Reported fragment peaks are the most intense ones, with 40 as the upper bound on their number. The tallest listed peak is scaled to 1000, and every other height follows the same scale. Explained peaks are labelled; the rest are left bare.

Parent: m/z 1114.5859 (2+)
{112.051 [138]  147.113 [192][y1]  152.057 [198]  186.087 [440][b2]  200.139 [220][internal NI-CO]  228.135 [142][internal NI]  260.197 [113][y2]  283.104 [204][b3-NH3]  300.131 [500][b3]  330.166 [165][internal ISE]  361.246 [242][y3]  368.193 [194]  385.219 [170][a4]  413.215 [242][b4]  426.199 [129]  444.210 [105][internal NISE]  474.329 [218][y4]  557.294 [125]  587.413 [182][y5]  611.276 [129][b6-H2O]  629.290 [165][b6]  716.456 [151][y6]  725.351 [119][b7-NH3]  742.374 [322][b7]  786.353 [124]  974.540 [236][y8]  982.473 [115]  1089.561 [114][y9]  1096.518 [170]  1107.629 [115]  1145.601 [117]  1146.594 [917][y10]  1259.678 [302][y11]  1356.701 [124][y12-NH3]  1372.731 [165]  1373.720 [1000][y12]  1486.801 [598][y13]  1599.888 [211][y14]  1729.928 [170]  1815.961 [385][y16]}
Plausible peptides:
1) GQNISELINLGDQ[Deamidated]EEILTIK, probability 0.99
Monoisotopic mass: 2227.1584 Da | Intensity explained: 82% | Cleavages seen: 16 of 19 | Precursor neutral mass: 2227.157 Da | Stretches of unproven order: G1-Q2, S5-E6, Q13-E14

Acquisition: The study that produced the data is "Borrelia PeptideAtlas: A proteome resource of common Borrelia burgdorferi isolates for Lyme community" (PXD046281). This one is from Borreliella burgdorferi. The sample: run type: fraction series; strain: B31-5A4; extract: total proteome, high pH reversed-phase fractionation; fraction: fraction 1.